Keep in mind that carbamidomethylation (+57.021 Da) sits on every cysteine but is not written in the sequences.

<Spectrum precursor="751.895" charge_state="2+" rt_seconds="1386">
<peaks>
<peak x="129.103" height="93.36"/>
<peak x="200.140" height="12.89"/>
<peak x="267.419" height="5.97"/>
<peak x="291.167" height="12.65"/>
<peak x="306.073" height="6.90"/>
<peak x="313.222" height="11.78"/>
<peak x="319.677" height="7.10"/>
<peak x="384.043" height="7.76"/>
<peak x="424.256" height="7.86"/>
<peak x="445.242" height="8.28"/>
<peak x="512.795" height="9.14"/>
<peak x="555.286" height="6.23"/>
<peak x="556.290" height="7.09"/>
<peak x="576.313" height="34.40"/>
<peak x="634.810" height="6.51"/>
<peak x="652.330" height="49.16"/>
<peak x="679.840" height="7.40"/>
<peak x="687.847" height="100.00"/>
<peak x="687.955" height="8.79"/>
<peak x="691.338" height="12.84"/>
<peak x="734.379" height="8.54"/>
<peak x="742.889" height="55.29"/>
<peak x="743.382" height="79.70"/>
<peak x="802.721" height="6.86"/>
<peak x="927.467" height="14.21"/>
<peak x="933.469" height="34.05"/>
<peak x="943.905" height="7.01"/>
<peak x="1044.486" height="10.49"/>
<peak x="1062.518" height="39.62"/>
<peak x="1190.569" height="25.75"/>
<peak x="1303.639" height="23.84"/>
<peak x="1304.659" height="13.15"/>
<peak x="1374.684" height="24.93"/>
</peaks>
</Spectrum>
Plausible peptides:
- KALQEEIDRESGK	0.99
PTMs: none; Chemical formula: C62H107N19O24; Calculated mass: 1501.7736 Da; Intensity explained: 83%; Bonds covered: 8 of 12; Protein match: Lysine-rich nucleolar protein 1 (KNOP1, Q1ED39); Observed mass: 1501.775 Da
Peak assignments: 129.103: y1-18, 200.140: b2, 291.167: y3, 313.222: b3, 424.256: b4-17, 576.313: y5, 652.330: y11^2+, 687.847: y12^2+, 691.338: y6, 742.889: prec-18^2+, 743.382: prec-17^2+, 933.469: y8, 1044.486: y9-18, 1062.518: y9, 1190.569: y10, 1303.639: y11, 1374.684: y12

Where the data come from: The sample is from Homo sapiens. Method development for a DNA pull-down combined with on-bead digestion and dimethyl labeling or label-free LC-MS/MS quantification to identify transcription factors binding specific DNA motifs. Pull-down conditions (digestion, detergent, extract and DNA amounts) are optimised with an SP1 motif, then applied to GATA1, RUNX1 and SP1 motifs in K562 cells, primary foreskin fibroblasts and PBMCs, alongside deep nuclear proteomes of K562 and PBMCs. Conditions of this sample: treatment: SP1 motif DNA; method: label-free; digestion: trypsin and LysC. Protease: trypsin. Fragment ions were generated by HCD.